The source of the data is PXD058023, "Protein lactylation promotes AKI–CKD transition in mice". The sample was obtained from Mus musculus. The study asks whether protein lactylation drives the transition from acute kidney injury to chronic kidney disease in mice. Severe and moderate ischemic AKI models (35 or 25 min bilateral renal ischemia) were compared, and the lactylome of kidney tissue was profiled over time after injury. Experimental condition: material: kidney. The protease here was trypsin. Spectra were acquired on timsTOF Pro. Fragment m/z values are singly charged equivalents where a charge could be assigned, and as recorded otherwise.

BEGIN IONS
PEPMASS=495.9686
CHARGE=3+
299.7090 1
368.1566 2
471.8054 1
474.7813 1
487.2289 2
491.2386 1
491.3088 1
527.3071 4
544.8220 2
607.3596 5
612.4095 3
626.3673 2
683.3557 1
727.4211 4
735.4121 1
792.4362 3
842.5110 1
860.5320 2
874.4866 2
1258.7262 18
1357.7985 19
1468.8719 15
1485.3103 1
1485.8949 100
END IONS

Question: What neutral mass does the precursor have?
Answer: Result 1484.884 Da; calc: (m/z − 1.00728) × 3.

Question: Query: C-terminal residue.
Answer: K (lysine).

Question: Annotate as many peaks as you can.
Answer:
  527.3071 y4+
  544.8220 y9++
  612.4095 b6+
  626.3673 y5+
  727.4211 y6+
  842.5110 b8-H2O+
  860.5320 b8+
  874.4866 y7+
  1258.7262 y11+
  1357.7985 y12+
  1485.8949 precursor+

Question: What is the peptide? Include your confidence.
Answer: KVGITLFTVSHRK
Estimated probability: 99%

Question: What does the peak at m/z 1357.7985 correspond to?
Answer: m/z 1357.7985: y12+, the last 12 residues (VGITLFTVSHRK), charge 1+.

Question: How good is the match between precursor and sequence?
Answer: Taking 495.9682 as the calculated m/z, the error equals +0.8 ppm.